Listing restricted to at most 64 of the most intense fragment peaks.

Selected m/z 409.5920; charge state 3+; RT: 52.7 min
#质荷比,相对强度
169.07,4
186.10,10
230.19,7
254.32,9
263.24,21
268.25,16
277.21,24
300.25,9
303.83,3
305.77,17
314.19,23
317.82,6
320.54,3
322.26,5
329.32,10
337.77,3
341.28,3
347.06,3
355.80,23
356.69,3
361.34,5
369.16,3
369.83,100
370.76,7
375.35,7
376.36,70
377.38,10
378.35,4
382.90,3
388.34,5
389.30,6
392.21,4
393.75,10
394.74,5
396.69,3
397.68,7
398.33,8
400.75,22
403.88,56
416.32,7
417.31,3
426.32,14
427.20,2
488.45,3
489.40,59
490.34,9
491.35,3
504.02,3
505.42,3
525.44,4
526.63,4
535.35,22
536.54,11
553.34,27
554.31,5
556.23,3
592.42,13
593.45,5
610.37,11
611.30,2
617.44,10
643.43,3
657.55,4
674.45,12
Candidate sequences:
1. (+229.16)-VSHGQIK(+229.16): almost certain
Mods: a TMT 6/10/11-plex tag on the N-terminus and a TMT 6/10/11-plex tag on K7
Elemental formula: C49[13C]8H97N13[15N]2O14
Monoisotopic mass: 1225.7549 Da
Mass error: -0.6 ppm
Explained intensity: 61%
Bonds covered: 6 of 6
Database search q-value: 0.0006
From protein: Neurofibromin (NF1, P21359)
Position in protein: 2259-2265
Taxon: Homo sapiens
Stretches of unproven order: none
Assigned peaks: 369.83 b5^2 | 376.36 y1 | 489.40 y2 | 403.88 p-H2O^3 | 553.34 b3 | 277.21 b3^2 | 535.35 b3-H2O | 305.77 b4^2 | 426.32 b6^2 | 674.45 y4 | 610.37 b4 | 377.38 y1 M+1 | 617.44 y3 | 329.32 b1 | 490.34 y2 M+1 | 416.32 b2 | 388.34 a2 | 554.31 b3 M+1 | 337.77 y4^2 | 611.30 b4 M+1

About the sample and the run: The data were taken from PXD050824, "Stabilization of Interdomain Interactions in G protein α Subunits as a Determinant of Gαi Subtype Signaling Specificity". The sample was taken from Homo sapiens. The protease used was trypsin. Fragmentation by CID; spectra measured on Orbitrap Fusion. The fragment scans are low resolution (about ±0.5 m/z).